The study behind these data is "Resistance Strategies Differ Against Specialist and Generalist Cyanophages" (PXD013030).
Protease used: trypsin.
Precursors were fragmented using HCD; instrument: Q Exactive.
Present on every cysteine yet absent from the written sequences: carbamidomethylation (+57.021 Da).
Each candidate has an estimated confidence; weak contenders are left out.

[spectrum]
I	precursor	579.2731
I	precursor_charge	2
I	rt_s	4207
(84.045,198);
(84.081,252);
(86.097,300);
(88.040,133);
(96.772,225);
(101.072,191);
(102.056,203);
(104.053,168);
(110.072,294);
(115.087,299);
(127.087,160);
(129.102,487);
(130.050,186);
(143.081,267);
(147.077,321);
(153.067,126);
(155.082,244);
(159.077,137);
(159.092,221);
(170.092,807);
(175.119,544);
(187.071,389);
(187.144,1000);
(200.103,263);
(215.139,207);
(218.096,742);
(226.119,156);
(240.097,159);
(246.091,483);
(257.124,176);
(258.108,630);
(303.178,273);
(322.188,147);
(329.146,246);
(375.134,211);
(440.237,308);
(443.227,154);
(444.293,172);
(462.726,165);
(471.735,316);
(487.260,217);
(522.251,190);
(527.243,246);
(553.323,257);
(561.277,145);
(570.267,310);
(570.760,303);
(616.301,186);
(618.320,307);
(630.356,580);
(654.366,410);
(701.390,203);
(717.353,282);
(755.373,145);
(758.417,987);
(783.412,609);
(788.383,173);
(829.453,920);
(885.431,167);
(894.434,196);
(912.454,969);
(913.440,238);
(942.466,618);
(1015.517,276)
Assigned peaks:
y1: 175.119
y2: 303.178
y3: 440.237
y4: 553.323
y5: 654.366
y6: 783.412
y7: 912.454
y8++: 522.251
b2: 246.091
b3: 375.134
a2: 218.096
parent-H2O++: 570.267
parent-NH3++: 570.760
E-H2O immonium: 84.045
L/I immonium: 86.097
Q immonium: 101.072
E immonium: 102.056
M immonium: 104.053
H immonium: 110.072
Best match: NMEETLHQR
Estimated probability: 99%
Modifications: none | Molecular formula: C46H76N16O17S | Calculated monoisotopic mass: 1156.5295 Da | Precursor error: +1.8 ppm | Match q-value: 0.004 | Precursor neutral mass: 1156.532 Da | Residues the ladder does not order: none